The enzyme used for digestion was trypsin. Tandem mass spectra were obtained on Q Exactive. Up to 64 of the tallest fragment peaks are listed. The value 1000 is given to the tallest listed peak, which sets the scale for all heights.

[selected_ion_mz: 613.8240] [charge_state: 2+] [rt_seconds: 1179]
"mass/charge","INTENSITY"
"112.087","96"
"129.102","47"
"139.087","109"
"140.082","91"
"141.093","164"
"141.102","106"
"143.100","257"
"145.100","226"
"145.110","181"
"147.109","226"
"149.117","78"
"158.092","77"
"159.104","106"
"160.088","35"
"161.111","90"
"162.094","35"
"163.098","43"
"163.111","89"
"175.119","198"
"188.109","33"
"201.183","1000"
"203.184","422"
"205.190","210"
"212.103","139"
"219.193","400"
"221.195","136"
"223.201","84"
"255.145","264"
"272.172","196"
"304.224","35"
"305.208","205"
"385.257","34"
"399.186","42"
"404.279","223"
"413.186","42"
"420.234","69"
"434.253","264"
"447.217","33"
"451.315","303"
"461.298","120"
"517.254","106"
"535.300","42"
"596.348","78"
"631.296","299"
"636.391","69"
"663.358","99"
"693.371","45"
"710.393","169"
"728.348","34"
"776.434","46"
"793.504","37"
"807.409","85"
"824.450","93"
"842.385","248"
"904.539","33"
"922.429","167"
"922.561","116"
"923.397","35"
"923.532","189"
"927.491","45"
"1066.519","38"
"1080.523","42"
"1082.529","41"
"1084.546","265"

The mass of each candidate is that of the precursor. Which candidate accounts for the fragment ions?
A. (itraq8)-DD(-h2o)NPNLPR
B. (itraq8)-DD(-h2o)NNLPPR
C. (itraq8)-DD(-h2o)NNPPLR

The peptide is (itraq8)-DD(-h2o)NPNLPR (A). Matched b and y ions stand at 11 for A, 8 for B and 9 for C.

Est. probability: 0.90
Ion assignments: 112.09 Imm-R-NH3, 158.09 y1-NH3, 175.12 y1, 255.15 y2-NH3, 272.17 y2, 385.26 y3, 420.23 b1, 517.25 b2, 596.35 y5, 631.30 b3, 693.37 y6-NH3, 710.39 y6, 728.35 b4, 807.41 y7, 842.39 b5